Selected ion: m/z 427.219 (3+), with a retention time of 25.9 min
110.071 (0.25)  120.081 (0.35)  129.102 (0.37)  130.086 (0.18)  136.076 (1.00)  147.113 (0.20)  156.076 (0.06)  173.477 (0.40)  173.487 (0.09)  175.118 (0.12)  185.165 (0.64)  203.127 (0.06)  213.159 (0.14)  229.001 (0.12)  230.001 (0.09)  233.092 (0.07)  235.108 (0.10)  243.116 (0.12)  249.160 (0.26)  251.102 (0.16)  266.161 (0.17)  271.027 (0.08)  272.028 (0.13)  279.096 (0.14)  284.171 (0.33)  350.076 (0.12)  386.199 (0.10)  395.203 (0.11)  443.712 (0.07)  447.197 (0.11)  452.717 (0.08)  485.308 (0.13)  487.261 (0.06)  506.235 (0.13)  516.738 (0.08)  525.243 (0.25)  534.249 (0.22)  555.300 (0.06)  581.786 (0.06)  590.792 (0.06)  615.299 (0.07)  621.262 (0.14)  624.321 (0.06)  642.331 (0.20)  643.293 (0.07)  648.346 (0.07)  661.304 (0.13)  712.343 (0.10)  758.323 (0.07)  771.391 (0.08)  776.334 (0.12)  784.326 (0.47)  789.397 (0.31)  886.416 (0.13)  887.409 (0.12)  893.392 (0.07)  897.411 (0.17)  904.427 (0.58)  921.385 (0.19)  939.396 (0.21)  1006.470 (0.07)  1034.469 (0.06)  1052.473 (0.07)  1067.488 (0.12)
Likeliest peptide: VLYDFSRDHK [confident, 99%]
Modified residues: none | Molecular formula: C58H86N16O17 | Share of listed intensity explained: 61% | Bond coverage: 8 of 9 | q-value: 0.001 | From protein: Large ribosomal subunit protein uL10 (rplJ, T0BYP9)
Peak assignments:
110.071,immonium H
120.081,immonium F
129.102,y1-H2O
130.086,y1-NH3
136.076,immonium Y
147.113,y1
185.165,a2
213.159,b2
235.108,int. FS
251.102,int. YD-CO
266.161,y2-H2O
279.096,int. YD
284.171,y2
386.199,y6-H2O++
395.203,y6++
443.712,y7-H2O++
452.717,y7++
506.235,int. DFSR
525.243,y8-H2O++
534.249,y8++
555.300,y4
581.786,y9-H2O++
590.792,y9++
624.321,y5-H2O
642.331,y5
771.391,y6-H2O
789.397,y6
886.416,y7-H2O
904.427,y7
1067.488,y8

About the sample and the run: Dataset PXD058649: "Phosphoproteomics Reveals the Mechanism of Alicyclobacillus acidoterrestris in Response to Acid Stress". The sample derives from Alicyclobacillus acidoterrestris. The sample: material: cells; medium: AAM medium. Proteins were subjected to digestion with trypsin. Instrument: Q Exactive HF, HCD.